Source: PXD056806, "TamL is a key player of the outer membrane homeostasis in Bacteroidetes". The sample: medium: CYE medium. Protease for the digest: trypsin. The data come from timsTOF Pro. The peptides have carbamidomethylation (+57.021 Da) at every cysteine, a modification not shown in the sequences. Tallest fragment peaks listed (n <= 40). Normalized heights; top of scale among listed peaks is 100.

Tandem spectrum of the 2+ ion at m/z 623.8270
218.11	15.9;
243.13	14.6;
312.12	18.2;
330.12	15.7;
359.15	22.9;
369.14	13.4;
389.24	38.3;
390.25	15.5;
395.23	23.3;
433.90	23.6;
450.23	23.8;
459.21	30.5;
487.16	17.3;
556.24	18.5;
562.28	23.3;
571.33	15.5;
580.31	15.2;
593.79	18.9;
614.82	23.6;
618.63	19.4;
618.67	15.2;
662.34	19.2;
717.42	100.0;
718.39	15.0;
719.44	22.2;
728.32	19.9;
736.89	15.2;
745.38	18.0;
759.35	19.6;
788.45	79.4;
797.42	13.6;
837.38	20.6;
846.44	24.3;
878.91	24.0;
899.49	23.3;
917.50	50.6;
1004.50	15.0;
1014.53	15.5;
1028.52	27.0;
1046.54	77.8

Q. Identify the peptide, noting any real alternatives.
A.
1) SLEEAGATVELK | 99%

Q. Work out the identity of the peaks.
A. y7 at 717.42, y8 at 788.45, y10 at 1046.54, y9 at 917.50, y3 at 389.24, b4 at 459.21, y10-H2O at 1028.52, p-H2O 2+ at 614.82, y9-H2O at 899.49, b8 at 759.35, y11 2+ at 580.31, int LE at 243.13

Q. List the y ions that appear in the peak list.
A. y3, y7, y8, y9, y10 and y11.

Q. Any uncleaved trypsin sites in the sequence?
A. There are none.